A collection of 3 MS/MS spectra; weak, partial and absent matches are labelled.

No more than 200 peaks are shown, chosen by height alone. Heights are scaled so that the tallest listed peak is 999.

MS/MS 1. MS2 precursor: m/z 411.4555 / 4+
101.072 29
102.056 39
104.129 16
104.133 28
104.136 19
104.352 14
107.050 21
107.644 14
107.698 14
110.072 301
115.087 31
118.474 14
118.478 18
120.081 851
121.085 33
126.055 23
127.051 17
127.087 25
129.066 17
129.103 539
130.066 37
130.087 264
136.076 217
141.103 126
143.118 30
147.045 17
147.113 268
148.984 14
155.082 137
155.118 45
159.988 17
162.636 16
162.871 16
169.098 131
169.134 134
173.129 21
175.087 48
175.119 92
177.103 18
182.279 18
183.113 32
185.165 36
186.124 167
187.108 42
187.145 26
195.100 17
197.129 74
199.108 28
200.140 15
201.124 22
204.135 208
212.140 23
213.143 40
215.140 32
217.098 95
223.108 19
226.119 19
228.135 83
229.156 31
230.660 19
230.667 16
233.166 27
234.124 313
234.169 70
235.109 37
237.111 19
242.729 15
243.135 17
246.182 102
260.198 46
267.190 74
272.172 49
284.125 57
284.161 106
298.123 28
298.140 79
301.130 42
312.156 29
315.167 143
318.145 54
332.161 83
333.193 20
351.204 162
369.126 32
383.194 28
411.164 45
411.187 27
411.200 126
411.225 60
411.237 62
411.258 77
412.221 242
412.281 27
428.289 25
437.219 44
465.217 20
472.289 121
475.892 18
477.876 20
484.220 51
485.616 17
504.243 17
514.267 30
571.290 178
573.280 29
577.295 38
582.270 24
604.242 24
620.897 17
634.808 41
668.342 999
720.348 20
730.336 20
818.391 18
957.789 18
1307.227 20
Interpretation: INFDK[Carbamidomethyl]YHPGYFGK (confidence 40%); or INFDKYH[Carbamidomethyl]PGYFGK (confidence 30%)
Observed mass: 1641.793 Da
What each peak is (first sequence): 110.072 H immonium | 120.081 F immonium | 121.085 F immonium iso1 | 127.087 int. PG-28 | 129.103 y1-18 | 130.087 y1-17 | 136.076 Y immonium | 147.113 y1 | 155.082 int. PG | 186.124 y2-18 | 187.108 y2-17 | 200.140 a2 | 204.135 y2 | 228.135 b2 | 301.130 int. YH | 318.145 int. PGY | 333.193 y3-18 | 351.204 y3 | 465.217 int. PGYF | 514.267 y4 | 571.290 y5 | 577.295 y9^2+ | 634.808 y10^2+ | 668.342 y6 | 720.348 b11^2+

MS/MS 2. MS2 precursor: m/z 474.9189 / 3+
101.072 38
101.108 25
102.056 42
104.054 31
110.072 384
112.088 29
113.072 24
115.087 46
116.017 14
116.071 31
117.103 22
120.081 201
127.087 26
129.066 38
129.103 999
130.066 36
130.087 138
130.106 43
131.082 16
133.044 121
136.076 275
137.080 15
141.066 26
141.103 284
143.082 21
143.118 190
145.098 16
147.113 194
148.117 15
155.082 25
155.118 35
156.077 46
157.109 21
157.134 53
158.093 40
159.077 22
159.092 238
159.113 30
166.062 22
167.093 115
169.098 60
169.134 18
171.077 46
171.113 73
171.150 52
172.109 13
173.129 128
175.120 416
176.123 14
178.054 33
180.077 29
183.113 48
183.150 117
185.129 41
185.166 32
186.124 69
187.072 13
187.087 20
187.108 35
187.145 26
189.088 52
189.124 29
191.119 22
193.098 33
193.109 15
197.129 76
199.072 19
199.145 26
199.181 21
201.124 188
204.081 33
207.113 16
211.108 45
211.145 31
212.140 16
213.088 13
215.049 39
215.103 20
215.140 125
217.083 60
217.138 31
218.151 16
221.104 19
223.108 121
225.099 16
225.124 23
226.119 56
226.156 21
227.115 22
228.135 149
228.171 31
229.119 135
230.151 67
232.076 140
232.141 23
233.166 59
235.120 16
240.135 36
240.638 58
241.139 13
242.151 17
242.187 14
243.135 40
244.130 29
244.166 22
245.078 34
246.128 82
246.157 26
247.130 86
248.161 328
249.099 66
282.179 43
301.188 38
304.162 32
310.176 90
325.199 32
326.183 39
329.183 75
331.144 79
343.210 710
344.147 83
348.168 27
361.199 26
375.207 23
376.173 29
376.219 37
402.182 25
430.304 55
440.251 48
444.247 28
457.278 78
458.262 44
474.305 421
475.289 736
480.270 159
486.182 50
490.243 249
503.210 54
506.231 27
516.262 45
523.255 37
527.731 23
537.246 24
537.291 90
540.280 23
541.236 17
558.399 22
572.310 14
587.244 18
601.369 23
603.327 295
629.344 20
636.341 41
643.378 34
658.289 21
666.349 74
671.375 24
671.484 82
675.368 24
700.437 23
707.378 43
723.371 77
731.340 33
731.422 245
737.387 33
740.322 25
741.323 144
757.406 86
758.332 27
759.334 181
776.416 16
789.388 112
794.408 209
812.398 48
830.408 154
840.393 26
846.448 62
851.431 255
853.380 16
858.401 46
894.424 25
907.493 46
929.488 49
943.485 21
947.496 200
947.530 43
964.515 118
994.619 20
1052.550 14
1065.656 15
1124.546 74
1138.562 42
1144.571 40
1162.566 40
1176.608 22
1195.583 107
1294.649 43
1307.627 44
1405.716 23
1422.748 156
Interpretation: unknown
Observed mass: 1421.735 Da

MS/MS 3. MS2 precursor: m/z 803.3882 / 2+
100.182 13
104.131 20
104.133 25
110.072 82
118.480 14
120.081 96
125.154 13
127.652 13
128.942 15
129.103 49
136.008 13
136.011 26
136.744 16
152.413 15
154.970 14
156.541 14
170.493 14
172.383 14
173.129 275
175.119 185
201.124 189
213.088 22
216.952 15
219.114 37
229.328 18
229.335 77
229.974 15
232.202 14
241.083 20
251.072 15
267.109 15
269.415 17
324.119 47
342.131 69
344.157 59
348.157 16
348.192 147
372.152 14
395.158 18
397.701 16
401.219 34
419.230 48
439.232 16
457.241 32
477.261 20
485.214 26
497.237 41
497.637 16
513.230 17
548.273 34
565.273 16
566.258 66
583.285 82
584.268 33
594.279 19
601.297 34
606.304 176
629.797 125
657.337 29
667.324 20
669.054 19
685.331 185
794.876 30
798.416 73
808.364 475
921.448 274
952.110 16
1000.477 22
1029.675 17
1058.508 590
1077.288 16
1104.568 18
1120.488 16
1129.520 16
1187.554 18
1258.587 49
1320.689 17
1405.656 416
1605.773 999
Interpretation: TVFAEHISDEC[Carbamidomethyl]K[Methyl]R (confidence 90%)
Explained intensity: 80%; Protein: Large ribosomal subunit protein uL3 (Rpl3, P27659); Taxon: Mus musculus; Observed mass: 1604.762 Da
What each peak is: 110.072 H immonium | 120.081 F immonium | 173.129 a2 | 175.119 y1 | 201.124 b2 | 219.114 int. FA | 267.109 int. EH | 348.157 int. FAE | 348.192 b3 | 401.219 b4-18 | 419.230 b4 | 477.261 y3 | 485.214 int. FAEH | 548.273 b5 | 594.279 y9^2+ | 606.304 y4 | 629.797 y10^2+ | 657.337 a6 | 667.324 b6-18 | 685.331 b6 | 794.876 prec-17^2+ | 798.416 b7 | 808.364 y6 | 921.448 y7 | 1000.477 b9 | 1058.508 y8 | 1129.520 b10 | 1187.554 y9 | 1258.587 y10 | 1405.656 y11 | 1605.773 prec

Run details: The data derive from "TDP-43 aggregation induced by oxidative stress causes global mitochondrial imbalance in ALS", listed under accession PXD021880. This one is from Mus musculus. Digestion was done with trypsin. For these measurements the instrument was Q Exactive HF. Charge deconvolution was applied to those fragments whose charge was readable.